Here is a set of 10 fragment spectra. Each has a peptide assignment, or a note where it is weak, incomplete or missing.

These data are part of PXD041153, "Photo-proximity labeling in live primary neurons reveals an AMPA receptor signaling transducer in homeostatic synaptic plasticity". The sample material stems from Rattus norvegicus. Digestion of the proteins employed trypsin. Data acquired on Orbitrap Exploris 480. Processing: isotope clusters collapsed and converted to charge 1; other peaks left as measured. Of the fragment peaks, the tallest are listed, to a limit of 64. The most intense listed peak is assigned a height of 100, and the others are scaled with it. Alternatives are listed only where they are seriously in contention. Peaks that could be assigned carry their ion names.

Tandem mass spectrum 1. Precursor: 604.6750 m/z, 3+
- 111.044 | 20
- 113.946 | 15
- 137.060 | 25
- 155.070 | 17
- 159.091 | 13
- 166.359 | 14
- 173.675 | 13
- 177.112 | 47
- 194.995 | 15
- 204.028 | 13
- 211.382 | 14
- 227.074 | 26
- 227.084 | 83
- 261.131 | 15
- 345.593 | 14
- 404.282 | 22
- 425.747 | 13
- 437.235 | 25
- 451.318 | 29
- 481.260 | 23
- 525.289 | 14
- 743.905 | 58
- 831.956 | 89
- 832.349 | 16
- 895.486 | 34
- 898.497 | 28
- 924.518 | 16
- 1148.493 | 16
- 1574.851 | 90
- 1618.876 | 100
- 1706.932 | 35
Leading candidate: no confident match

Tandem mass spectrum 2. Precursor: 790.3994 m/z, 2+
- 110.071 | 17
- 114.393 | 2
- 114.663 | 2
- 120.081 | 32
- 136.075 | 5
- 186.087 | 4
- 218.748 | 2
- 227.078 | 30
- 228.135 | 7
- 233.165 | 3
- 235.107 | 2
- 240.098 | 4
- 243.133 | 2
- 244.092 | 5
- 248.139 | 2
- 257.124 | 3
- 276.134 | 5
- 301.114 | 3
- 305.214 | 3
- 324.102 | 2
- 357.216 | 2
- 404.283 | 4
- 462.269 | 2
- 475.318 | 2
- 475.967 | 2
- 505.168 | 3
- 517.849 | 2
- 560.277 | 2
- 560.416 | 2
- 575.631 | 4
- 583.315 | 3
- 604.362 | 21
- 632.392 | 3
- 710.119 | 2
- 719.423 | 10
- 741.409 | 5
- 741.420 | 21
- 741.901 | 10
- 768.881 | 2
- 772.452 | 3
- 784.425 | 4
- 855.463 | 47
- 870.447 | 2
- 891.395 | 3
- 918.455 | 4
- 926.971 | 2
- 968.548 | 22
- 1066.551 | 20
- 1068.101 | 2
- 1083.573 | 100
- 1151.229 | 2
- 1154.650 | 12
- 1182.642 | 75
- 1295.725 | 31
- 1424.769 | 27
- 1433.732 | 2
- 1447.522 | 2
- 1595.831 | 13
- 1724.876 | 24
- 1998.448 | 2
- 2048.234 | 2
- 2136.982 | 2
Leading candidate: unassigned

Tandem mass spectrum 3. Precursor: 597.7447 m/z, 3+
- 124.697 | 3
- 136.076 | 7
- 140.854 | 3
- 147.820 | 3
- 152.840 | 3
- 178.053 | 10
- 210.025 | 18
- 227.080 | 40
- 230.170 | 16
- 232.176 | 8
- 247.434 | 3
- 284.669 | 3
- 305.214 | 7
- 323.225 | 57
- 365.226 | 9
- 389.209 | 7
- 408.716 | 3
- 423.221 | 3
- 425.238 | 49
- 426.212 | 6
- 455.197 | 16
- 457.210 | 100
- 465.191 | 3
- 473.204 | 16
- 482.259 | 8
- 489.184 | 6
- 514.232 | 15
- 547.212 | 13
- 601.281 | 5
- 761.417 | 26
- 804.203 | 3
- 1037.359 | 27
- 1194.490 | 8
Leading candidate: unknown

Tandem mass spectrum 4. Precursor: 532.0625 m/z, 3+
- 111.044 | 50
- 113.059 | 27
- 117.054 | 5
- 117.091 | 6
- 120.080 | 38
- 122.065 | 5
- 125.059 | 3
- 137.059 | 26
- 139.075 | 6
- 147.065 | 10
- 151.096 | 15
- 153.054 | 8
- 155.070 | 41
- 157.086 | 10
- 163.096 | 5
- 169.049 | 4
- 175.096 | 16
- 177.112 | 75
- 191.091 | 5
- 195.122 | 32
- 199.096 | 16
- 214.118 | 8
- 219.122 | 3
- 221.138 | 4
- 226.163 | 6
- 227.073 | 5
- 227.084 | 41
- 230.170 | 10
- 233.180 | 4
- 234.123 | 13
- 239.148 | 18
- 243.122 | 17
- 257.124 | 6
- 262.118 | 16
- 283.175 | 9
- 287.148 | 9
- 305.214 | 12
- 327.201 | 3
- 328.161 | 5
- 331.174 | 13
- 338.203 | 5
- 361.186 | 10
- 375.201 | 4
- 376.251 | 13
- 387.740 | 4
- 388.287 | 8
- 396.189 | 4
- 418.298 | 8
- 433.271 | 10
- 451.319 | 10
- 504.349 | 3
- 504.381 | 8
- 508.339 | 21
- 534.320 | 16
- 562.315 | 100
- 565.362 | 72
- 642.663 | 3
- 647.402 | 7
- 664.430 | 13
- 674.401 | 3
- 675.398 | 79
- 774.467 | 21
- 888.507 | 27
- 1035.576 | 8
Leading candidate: no reliable match

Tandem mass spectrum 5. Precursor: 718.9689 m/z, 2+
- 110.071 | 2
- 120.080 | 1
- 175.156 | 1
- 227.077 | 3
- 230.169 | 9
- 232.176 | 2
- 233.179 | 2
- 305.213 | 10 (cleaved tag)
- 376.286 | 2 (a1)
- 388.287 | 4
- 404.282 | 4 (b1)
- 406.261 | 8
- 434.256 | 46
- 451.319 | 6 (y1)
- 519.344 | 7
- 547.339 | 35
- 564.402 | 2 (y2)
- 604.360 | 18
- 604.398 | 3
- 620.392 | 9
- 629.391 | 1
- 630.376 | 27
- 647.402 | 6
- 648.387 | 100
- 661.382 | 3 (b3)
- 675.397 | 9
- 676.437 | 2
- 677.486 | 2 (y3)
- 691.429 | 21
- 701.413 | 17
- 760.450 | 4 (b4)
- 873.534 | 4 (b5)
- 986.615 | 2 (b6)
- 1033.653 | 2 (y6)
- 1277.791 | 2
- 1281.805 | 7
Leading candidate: (+304.21)-VQEVLLK(+304.21) (moderate)

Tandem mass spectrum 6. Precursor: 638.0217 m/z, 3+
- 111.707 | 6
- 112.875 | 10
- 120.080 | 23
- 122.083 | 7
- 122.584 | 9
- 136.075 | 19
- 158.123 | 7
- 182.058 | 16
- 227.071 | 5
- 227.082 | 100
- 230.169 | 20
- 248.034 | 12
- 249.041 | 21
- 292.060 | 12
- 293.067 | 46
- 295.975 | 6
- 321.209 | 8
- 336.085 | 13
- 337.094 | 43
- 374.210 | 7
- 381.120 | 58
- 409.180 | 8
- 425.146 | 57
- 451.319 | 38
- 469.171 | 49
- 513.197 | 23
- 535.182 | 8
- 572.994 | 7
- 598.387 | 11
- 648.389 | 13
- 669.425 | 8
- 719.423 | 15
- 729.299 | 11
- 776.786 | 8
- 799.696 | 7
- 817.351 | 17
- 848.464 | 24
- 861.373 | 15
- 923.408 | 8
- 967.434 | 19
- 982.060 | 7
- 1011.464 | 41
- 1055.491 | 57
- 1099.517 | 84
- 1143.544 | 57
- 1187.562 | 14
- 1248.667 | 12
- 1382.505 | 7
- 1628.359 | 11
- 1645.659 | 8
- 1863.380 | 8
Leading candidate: unidentified

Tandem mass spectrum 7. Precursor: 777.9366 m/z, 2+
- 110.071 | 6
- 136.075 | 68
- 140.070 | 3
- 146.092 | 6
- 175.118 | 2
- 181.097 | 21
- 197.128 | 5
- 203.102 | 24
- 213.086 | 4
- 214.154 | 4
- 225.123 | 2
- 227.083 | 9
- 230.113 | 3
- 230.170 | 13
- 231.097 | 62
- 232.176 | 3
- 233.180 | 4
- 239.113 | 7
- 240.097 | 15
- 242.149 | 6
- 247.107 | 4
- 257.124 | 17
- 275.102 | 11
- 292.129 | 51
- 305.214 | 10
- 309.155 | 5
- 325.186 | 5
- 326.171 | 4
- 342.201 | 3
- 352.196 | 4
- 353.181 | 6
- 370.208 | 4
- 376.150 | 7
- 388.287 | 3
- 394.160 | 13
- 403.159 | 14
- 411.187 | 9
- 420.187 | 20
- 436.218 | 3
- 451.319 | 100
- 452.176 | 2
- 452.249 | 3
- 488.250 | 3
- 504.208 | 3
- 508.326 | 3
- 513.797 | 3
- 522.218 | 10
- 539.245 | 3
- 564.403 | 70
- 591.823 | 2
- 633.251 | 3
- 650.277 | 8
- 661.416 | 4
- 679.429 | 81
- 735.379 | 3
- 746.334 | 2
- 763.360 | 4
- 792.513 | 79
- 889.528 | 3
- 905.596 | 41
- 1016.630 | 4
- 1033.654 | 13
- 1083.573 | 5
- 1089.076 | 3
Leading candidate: unassigned

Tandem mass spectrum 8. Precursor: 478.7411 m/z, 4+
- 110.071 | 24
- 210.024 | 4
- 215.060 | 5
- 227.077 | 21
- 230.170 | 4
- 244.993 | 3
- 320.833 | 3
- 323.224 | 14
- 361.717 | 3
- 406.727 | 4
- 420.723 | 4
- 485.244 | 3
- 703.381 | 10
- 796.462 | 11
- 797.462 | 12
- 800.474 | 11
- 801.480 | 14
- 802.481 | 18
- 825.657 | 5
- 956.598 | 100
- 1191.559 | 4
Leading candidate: no peptide assigned

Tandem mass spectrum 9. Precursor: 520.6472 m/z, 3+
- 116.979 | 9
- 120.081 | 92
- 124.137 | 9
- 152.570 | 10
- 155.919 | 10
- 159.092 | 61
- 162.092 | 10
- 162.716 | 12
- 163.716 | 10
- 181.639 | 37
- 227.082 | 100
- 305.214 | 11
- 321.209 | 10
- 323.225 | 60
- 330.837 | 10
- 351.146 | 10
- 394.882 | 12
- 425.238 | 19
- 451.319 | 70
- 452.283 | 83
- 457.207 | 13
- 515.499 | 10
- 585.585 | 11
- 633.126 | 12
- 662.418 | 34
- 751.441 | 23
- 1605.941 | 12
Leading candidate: unknown

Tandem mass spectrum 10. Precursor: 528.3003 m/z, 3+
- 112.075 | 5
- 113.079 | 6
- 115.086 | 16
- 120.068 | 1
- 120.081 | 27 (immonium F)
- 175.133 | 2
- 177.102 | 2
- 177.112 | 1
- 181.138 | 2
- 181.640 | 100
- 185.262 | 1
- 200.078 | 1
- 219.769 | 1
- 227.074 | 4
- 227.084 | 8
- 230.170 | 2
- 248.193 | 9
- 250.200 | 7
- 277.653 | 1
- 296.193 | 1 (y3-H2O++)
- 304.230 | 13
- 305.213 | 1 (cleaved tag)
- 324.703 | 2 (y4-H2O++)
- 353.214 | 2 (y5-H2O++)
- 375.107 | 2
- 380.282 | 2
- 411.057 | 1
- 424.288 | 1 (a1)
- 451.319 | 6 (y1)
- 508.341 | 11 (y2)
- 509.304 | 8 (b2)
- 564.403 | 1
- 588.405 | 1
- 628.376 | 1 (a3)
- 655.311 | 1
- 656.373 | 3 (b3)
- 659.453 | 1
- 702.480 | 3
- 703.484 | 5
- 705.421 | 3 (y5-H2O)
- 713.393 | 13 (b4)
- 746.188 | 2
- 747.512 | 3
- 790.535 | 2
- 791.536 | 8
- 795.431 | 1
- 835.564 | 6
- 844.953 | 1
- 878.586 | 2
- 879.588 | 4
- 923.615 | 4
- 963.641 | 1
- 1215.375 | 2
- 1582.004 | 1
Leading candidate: (+304.21)-FGFGFGGTGK(+304.21) (moderate)